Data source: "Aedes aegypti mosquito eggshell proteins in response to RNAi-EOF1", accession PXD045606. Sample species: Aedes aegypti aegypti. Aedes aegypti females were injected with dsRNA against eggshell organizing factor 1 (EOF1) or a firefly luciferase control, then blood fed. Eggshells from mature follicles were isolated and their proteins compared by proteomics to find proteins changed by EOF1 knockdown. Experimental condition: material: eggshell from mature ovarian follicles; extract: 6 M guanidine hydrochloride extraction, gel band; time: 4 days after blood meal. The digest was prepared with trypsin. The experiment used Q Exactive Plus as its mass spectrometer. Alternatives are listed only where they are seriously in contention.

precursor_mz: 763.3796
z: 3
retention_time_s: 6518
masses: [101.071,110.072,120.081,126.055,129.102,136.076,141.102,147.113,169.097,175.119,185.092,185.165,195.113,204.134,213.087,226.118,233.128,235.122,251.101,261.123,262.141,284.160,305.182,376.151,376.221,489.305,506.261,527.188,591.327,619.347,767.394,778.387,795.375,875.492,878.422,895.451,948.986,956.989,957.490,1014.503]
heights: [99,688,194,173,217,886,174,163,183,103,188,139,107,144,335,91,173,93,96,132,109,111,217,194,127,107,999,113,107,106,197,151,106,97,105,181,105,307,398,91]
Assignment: YPDPIIHQNDSIQYDIATGK
Confidence in the match: high
Mods: none; Share of listed intensity explained: 61%; Precursor neutral mass: 2287.117 Da; Order not fixed by the main ion series: Y1-P2, P4-I6, H7-I12, Y14-D15
Peak annotations:
* 147.11 = y(1) +K
* 204.13 = y(2) +G
* 305.18 = y(3) +T
* 376.22 = y(4) +A
* 489.31 = y(5) +I
* 767.39 = y(7) +YD
* 895.45 = y(8) +Q
* 795.38 = y(14) 2+
* 956.99 = y(17) 2+ +PII
* 1014.50 = y(18) 2+ +D
* 261.12 = b(2) +YP
* 376.15 = b(3) +D
* 129.10 = y(1)-H2O
* 878.42 = y(8)-NH3
* 233.13 = a(2)
* 185.09 = internal PD-CO
* 213.09 = internal PD
* 101.07 = imm. Q
* 110.07 = imm. H
* 136.08 = imm. Y
* 957.49 = y(17) 2+ M+1